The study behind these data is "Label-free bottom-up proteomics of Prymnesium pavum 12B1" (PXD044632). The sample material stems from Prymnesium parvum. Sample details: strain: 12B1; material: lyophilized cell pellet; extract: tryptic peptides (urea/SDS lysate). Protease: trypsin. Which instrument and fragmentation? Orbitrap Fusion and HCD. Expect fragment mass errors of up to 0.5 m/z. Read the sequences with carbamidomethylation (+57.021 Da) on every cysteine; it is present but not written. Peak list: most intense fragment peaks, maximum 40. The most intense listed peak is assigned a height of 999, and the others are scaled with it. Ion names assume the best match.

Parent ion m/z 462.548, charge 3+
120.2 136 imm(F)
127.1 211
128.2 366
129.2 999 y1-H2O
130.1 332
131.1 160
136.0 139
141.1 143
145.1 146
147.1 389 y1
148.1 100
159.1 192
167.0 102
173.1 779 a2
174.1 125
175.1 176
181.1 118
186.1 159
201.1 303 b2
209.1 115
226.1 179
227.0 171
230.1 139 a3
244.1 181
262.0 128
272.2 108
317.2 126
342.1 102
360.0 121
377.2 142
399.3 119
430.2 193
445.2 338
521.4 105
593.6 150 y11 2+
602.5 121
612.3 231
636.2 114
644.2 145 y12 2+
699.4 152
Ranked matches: {"VTGGQDKDGFSM[Oxidation]K": 0.55, "IFVSFCASDDPK": 0.05, "anything else": 0.40}
Neutral mass: 1384.622 Da